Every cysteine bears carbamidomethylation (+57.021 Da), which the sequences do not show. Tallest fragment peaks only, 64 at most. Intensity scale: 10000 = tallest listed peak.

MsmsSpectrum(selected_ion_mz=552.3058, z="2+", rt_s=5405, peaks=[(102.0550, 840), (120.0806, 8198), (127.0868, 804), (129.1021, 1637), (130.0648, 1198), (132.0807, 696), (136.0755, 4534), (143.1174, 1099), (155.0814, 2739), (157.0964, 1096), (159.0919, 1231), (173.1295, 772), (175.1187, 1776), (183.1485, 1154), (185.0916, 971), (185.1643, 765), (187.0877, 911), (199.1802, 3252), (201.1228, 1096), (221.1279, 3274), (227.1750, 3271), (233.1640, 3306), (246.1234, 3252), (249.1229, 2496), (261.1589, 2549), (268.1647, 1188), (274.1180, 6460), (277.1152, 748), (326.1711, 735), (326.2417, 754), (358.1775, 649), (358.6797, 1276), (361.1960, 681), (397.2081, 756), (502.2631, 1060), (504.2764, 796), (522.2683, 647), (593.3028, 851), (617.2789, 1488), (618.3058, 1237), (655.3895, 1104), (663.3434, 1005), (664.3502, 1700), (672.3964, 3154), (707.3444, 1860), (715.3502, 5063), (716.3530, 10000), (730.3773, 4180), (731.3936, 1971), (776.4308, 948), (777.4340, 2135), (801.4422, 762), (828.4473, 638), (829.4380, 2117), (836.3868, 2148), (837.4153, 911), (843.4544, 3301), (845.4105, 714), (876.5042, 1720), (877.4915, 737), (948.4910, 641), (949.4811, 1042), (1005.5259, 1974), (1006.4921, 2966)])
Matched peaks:
- 175.1187: y1
- 502.2631: y4
- 617.2789: y5
- 730.3773: y6
- 843.4544: y7
- 261.1589: b2
- 731.3936: b6
- 828.4473: b7
- 233.1640: a2
- 102.0550: immonium E
- 120.0806: immonium F
Top hit: FLILDEPTR [0.98]
Mods: none
Molecular formula: C51H82N12O15
Precursor error: -4.7 ppm
Matched intensity: 23%
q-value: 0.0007
Neutral mass: 1102.597 Da
Order taken from the database: F1-L2

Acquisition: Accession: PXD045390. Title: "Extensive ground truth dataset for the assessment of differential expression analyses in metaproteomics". The enzyme used for digestion was trypsin. Note that the data were acquired on Orbitrap Exploris 480 with HCD fragmentation.